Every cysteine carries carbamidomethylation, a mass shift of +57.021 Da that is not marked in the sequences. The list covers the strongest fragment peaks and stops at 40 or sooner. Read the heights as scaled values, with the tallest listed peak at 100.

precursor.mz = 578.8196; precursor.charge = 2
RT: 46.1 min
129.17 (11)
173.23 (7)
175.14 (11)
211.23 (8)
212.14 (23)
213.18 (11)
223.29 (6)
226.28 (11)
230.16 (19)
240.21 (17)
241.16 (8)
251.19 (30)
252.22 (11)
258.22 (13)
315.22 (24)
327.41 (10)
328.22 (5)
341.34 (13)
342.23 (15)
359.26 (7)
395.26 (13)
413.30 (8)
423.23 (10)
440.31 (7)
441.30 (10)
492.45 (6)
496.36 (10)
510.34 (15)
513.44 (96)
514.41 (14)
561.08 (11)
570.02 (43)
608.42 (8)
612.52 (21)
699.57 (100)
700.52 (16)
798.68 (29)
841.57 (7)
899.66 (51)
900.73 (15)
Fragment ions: 175.14 y1, 230.16 a2, 240.21 b2-H2O, 258.22 b2, 341.34 b3-H2O or y6-H2O^2, 342.23 b3-NH3, 359.26 b3, 440.31 b4-H2O, 441.30 b4-NH3, 496.36 y4-NH3, 513.44 y4, 514.41 y4 isotope, 570.02 precursor-H2O^2, 612.52 y5, 699.57 y6, 700.52 y6 isotope, 798.68 y7, 899.66 y8, 900.73 y8 isotope
Sequence: QETVSVPLQR (confident)
PTMs: none
Monoisotopic mass: 1155.6248 Da
Bonds covered: 6 of 9
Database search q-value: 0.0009
Protein match: Uncharacterized protein DR_1314 (DR_1314, Q9RUR8)
Species: Deinococcus radiodurans
Precursor neutral mass: 1155.625 Da
Residues the ladder does not order: Q1-E2, P7-Q9

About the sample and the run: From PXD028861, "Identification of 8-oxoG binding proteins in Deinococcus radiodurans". In terms of species, the sample is from Deinococcus radiodurans R1 = ATCC 13939 = DSM 20539. Recorded for this sample: strain: R1 (ATCC 13939); material: whole-cell lysate; genotype: wild type; treatment: 8-oxoG-modified RNA bait; medium: TGY; time: harvested at OD600 0.8; extract: RNA affinity pull-down eluate. The protease here was trypsin. Peptide fragmentation: HCD. The fragment scans are low resolution (about ±0.5 m/z).